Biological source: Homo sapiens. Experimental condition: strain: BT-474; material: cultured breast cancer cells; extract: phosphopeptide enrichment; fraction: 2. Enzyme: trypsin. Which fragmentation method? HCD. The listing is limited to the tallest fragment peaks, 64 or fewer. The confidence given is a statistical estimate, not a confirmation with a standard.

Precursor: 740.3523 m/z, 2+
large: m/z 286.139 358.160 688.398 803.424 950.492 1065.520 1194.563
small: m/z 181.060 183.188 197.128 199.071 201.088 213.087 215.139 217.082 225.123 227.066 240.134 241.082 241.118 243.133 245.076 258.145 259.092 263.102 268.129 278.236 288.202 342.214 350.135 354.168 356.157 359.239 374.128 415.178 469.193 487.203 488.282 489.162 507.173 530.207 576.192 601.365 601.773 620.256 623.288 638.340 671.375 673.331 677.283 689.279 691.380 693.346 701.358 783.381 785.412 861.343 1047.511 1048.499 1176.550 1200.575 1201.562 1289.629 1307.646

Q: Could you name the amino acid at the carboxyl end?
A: Arginine, R.

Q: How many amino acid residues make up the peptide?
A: The peptide has 12 residues.

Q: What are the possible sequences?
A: (+43.01)-EIEDFDSLEALR
Reliability: very high

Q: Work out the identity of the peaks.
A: 201.088 = int EA, 215.139 = int IE-CO, 217.082 = int ED-CO, 225.123 = int IE-H2O, 227.066 = int ED-H2O, 243.133 = int IE, 245.076 = int ED, 258.145 = a2, 263.102 = int DF, 268.129 = b2-H2O, 286.139 = b2, 288.202 = y2, 342.214 = y3-NH3, 350.135 = int FDS, 358.160 = int IED, 359.239 = y3, 415.178 = b3, 488.282 = y4, 507.173 = int EDFD, 530.207 = b4, 601.365 = y5, 671.375 = y6-NH3, 677.283 = b5, 688.398 = y6, 785.412 = y7-H2O, 803.424 = y7, 950.492 = y8, 1047.511 = y9-H2O, 1048.499 = y9-NH3, 1065.520 = y9, 1176.550 = y10-H2O, 1194.563 = y10, 1289.629 = y11-H2O, 1307.646 = y11

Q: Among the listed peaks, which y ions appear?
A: y2, y3, y4, y5, y6, y7, y8, y9, y10 and y11.

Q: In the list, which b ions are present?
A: b2, b3, b4 and b5.

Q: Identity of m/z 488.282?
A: For m/z 488.282, the assignment is y4: the last 4 residues (EALR), charge 1+.

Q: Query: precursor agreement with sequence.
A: Against the calculated m/z of 740.3517, the error is +0.8 ppm.